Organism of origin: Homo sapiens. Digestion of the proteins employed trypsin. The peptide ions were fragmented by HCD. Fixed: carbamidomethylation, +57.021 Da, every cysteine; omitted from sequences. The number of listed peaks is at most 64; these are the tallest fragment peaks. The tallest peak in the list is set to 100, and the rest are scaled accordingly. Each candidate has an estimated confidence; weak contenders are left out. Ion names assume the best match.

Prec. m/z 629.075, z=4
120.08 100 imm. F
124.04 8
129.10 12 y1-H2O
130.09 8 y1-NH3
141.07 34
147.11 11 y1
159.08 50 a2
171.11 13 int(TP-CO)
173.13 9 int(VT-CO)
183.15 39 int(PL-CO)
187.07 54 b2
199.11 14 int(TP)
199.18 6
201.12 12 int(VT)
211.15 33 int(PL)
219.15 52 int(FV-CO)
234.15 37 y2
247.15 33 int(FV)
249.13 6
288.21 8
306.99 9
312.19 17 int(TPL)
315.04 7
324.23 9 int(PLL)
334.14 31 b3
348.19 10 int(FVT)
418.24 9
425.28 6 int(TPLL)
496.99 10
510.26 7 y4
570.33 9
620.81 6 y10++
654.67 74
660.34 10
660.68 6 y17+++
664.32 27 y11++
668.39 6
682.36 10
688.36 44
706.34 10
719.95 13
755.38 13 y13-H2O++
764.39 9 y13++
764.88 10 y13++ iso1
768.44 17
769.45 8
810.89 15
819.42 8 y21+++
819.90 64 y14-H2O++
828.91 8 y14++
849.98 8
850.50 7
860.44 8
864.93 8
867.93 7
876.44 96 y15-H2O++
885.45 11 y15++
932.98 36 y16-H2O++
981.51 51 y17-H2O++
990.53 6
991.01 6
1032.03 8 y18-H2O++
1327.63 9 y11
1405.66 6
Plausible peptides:
  GEFVTPLLETVSSFRPNEFESK, probability 0.99
Cleavages seen: 12 of 21; Taxon: Homo sapiens; Order taken from the database: V4-T5, P6-L7, T10-V11, S13-E18, F19-E20